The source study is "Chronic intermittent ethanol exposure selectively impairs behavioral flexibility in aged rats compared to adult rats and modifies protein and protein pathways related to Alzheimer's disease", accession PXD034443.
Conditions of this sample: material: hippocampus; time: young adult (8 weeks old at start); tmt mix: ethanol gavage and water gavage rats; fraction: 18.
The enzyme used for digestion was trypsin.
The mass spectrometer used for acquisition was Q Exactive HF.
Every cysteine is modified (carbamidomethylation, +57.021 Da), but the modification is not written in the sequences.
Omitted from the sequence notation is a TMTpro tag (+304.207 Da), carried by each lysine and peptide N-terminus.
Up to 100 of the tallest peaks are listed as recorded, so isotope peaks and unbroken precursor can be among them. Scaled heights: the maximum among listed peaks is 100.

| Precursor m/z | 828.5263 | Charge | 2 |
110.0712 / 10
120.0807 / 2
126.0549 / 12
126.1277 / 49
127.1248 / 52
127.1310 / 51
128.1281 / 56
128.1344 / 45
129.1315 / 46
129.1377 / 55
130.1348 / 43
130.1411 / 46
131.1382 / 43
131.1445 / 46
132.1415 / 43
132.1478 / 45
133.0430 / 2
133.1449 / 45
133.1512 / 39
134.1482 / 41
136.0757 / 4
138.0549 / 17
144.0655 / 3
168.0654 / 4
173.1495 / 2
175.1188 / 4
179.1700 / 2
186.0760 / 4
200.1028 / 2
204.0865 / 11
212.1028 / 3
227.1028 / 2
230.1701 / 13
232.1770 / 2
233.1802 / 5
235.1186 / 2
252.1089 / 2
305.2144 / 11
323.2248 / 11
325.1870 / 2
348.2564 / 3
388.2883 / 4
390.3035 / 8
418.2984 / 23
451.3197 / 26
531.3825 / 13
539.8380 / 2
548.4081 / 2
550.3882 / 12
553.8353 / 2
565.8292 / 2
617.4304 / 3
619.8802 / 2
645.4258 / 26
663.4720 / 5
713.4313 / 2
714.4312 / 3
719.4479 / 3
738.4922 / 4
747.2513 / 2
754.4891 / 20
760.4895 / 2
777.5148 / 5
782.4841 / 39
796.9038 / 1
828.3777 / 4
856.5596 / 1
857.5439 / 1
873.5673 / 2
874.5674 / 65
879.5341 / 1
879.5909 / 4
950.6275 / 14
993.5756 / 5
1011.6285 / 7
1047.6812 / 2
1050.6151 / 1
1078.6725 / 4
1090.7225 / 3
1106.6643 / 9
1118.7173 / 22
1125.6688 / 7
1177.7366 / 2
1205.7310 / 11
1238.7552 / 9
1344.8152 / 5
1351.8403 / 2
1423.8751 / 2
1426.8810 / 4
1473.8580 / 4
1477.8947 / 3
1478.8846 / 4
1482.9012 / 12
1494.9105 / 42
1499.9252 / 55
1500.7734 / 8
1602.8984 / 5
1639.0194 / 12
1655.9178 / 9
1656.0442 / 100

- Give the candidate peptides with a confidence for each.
  #1 ILNHPNIVK	99%

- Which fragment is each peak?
  110.0712 = immonium H, 126.1277 = tag reporter, 127.1248 = tag reporter, 127.1310 = tag reporter, 128.1281 = tag reporter, 128.1344 = tag reporter, 129.1315 = tag reporter, 129.1377 = tag reporter, 130.1348 = tag reporter, 130.1411 = tag reporter, 131.1382 = tag reporter, 131.1445 = tag reporter, 132.1415 = tag reporter, 132.1478 = tag reporter, 133.1449 = tag reporter, 133.1512 = tag reporter, 134.1482 = tag reporter, 305.2144 = whole tag, 325.1870 = internal PNI, 390.3035 = a1, 418.2984 = b1, 451.3197 = y1, 531.3825 = b2, 550.3882 = y2, 553.8353 = b7(2+), 617.4304 = a3, 619.8802 = y8(2+), 645.4258 = b3, 663.4720 = y3, 754.4891 = a4, 760.4895 = y4-NH3, 777.5148 = y4, 782.4841 = b4, 857.5439 = y5-NH3, 874.5674 = y5, 879.5341 = b5, 993.5756 = b6, 1011.6285 = y6, 1078.6725 = a7, 1106.6643 = b7, 1125.6688 = y7, 1177.7366 = a8, 1205.7310 = b8, 1238.7552 = y8, 1656.0442 = precursor

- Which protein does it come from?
  Serine/threonine-protein kinase MARK1 (Mark1, O08678), residues 113 to 121 (shared; other genes: 1).